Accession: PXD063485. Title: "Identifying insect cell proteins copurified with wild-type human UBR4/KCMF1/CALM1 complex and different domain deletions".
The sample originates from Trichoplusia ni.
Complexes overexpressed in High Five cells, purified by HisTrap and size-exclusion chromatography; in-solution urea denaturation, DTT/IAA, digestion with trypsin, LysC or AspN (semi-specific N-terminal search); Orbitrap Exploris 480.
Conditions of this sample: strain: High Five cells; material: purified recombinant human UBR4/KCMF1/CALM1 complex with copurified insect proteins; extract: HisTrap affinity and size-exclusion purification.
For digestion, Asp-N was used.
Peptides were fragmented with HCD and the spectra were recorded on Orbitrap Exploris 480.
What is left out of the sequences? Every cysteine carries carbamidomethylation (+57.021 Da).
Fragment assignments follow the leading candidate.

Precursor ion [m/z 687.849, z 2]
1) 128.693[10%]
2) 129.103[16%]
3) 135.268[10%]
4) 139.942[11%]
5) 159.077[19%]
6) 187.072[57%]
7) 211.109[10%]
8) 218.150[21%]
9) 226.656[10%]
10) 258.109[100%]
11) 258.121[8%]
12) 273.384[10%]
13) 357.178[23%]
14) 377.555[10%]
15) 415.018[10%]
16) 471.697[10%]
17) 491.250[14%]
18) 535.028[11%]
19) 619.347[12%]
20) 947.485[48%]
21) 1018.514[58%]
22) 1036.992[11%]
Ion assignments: 218.150 = y2, 491.250 = y5, 619.347 = y6, 947.485 = y9, 1018.514 = y10, 187.072 = b2, 258.109 = b3, 357.178 = b4, 129.103 = y1-H2O, 159.077 = a2
Best hit: DAAVAAQEKASDAK (0.99)
PTMs: none
Formula: C56H95N17O23
Share of listed intensity explained: 75%
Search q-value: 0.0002
Species: Trichoplusia ni
Order not fixed by the main ion series: D1-A2, A6-E8, A10-D12, A13-K14